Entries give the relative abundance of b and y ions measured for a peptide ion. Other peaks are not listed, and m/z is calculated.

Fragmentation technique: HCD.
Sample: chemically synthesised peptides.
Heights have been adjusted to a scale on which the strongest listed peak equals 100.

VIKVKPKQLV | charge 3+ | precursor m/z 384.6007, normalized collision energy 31
118.086 = 99.0 (y1)
213.160 = 53.0 (b2)
231.170 = 40.0 (y2)
292.692 = 18.0 (y5++)
341.255 = 28.0 (b3)
359.229 = 9.0 (y3)
397.287 = 12.0 (b7++)
440.323 = 24.0 (b4)
461.316 = 36.0 (b8++)
470.321 = 100.0 (y8++)
487.324 = 14.0 (y4)
517.858 = 18.0 (b9++)
526.863 = 53.0 (y9++)
568.418 = 7.0 (b5)
584.377 = 84.0 (y5)
712.472 = 55.0 (y6)
811.540 = 47.0 (y7)

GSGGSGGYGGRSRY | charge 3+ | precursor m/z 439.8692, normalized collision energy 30
145.061 = 15.0 (b2)
182.081 = 1.0 (y1)
202.082 = 3.0 (b3)
259.104 = 2.0 (b4)
348.183 = 3.0 (y6++)
425.214 = 2.0 (y3)
429.714 = 3.0 (y7++)
458.225 = 10.0 (y8++)
486.736 = 38.0 (y9++)
530.252 = 34.0 (y10++)
558.763 = 44.0 (y11++)
587.273 = 100.0 (y12++)

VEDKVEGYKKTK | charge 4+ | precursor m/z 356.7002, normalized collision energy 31
147.113 = 64.0 (y1)
229.118 = 44.0 (b2)
248.160 = 96.0 (y2)
252.679 = 20.0 (y4++)
334.211 = 16.0 (y5++)
360.885 = 28.0 (y9+++)
362.721 = 92.0 (y6++)
376.255 = 100.0 (y3)
399.228 = 64.0 (y10+++)
427.243 = 68.0 (y7++)
442.242 = 16.0 (y11+++)
472.240 = 24.0 (b4)
476.777 = 92.0 (y8++)
504.350 = 80.0 (y4)
540.824 = 36.0 (y9++)
571.309 = 4.0 (b5)
598.338 = 28.0 (y10++)
667.414 = 12.0 (y5)
724.435 = 52.0 (y6)
853.478 = 40.0 (y7)
952.546 = 16.0 (y8)

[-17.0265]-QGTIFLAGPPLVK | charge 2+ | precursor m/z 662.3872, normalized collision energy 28
147.113 = 10.0 (y1)
246.181 = 5.0 (y2)
270.108 = 2.0 (b3)
383.193 = 87.0 (b4)
456.318 = 4.0 (y4)
471.295 = 1.0 (y9++)
530.261 = 77.0 (b5)
553.371 = 33.0 (y5)
610.392 = 87.0 (y6)
643.345 = 26.0 (b6)
681.429 = 100.0 (y7)
714.382 = 7.0 (b7)
771.404 = 3.0 (b8)
794.513 = 65.0 (y8)
941.582 = 36.0 (y9)

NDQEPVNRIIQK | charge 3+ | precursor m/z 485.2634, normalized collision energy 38
147.113 = 51.0 (y1)
230.077 = 29.0 (b2)
275.171 = 21.0 (y2)
329.224 = 2.0 (y5++)
358.136 = 11.0 (b3)
386.245 = 10.0 (y6++)
388.255 = 10.0 (y3)
435.780 = 16.0 (y7++)
484.306 = 100.0 (y8++)
487.178 = 1.0 (b4)
501.340 = 3.0 (y4)
548.827 = 6.0 (y9++)
657.441 = 5.0 (y5)
670.370 = 2.0 (y11++)
771.484 = 23.0 (y6)
870.552 = 15.0 (y7)
967.605 = 59.0 (y8)
1096.647 = 6.0 (y9)

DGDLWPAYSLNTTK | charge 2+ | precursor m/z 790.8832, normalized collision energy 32
173.056 = 4.0 (b2)
248.160 = 1.0 (y2)
288.083 = 49.0 (b3)
349.208 = 2.0 (y3)
401.167 = 13.0 (b4)
463.251 = 8.0 (y4)
497.764 = 5.0 (y9++)
576.335 = 4.0 (y5)
587.246 = 14.0 (b5)
590.803 = 3.0 (y10++)
663.367 = 9.0 (y6)
826.430 = 10.0 (y7)
897.468 = 8.0 (y8)
994.520 = 100.0 (y9)
1180.600 = 12.0 (y10)

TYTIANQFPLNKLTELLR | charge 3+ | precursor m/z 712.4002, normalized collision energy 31
175.119 = 22.0 (y1)
265.118 = 93.0 (b2)
288.203 = 8.0 (y2)
366.166 = 42.0 (b3)
401.287 = 17.0 (y3)
479.250 = 5.0 (b4)
493.803 = 11.0 (y8++)
530.330 = 20.0 (y4)
550.287 = 8.0 (b5)
598.872 = 4.0 (y10++)
631.377 = 54.0 (y5)
744.461 = 44.0 (y6)
793.457 = 20.0 (y13++)
828.975 = 100.0 (y14++)
885.517 = 44.0 (y15++)
936.041 = 89.0 (y16++)
986.599 = 17.0 (y8)

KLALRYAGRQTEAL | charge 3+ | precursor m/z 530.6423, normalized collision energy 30
132.102 = 9.0 (y1)
203.139 = 5.0 (y2)
242.186 = 2.0 (b2)
515.319 = 1.0 (b9++)
639.352 = 5.0 (y11++)
674.870 = 71.0 (y12++)
694.394 = 11.0 (b12++)
729.912 = 15.0 (b13++)
731.412 = 100.0 (y13++)

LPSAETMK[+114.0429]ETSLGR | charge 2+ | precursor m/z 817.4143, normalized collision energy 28
175.119 = 7.0 (y1)
211.144 = 8.0 (b2)
232.140 = 11.0 (y2)
298.176 = 4.0 (b3)
369.213 = 10.0 (b4)
432.257 = 11.0 (y4)
498.256 = 12.0 (b5)
533.304 = 15.0 (y5)
568.790 = 5.0 (y9++)
599.304 = 5.0 (b6)
662.347 = 22.0 (y6)
712.346 = 18.0 (y12++)
760.872 = 100.0 (y13++)
904.485 = 18.0 (y7)
1035.525 = 16.0 (y8)
1101.525 = 8.0 (b9)
1136.573 = 43.0 (y9)
1265.615 = 18.0 (y10)
1336.653 = 10.0 (y11)
1423.685 = 32.0 (y12)

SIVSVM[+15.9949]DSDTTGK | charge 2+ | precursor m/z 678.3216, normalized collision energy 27
147.113 = 1.0 (y1)
201.123 = 74.0 (b2)
204.134 = 6.0 (y2)
300.192 = 23.0 (b3)
305.182 = 5.0 (y3)
387.224 = 9.0 (b4)
406.230 = 6.0 (y4)
435.679 = 7.0 (y8++)
485.213 = 21.0 (y9++)
486.292 = 1.0 (b5)
521.257 = 3.0 (y5)
528.729 = 15.0 (y10++)
578.264 = 68.0 (y11++)
608.289 = 9.0 (y6)
633.328 = 1.0 (b6)
634.806 = 2.0 (y12++)
723.316 = 20.0 (y7)
870.351 = 56.0 (y8)
969.419 = 27.0 (y9)
1056.451 = 100.0 (y10)
1155.520 = 39.0 (y11)

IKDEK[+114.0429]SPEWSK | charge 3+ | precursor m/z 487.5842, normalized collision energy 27
147.113 = 8.0 (y1)
234.145 = 10.0 (y2)
242.186 = 7.0 (b2)
323.663 = 47.0 (y5++)
357.213 = 4.0 (b3)
364.701 = 11.0 (b5++)
367.179 = 6.0 (y6++)
408.217 = 15.0 (b6++)
420.224 = 17.0 (y3)
456.743 = 2.0 (b7++)
486.256 = 7.0 (b4)
488.248 = 14.0 (y7++)
549.267 = 12.0 (y4)
610.283 = 12.0 (y9++)
646.320 = 100.0 (y5)
674.331 = 70.0 (y10++)
728.394 = 5.0 (b5)
733.352 = 32.0 (y6)
815.426 = 13.0 (b6)
1219.559 = 2.0 (y9)

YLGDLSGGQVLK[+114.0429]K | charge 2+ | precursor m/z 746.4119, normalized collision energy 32
147.113 = 21.0 (y1)
277.155 = 52.0 (b2)
334.176 = 12.0 (b3)
389.251 = 66.0 (y2)
449.203 = 43.0 (b4)
465.772 = 4.0 (y8++)
502.335 = 49.0 (y3)
522.314 = 4.0 (y9++)
562.287 = 5.0 (b5)
579.828 = 3.0 (y10++)
601.403 = 23.0 (y4)
608.338 = 7.0 (y11++)
649.319 = 3.0 (b6)
664.880 = 7.0 (y12++)
706.341 = 1.0 (b7)
729.462 = 8.0 (y5)
786.483 = 20.0 (y6)
843.505 = 62.0 (y7)
891.421 = 3.0 (b9)
930.537 = 100.0 (y8)
990.489 = 3.0 (b10)
1043.621 = 28.0 (y9)
1103.573 = 1.0 (b11)
1158.648 = 12.0 (y10)
1215.669 = 77.0 (y11)
1328.753 = 5.0 (y12)
1345.711 = 2.0 (b12)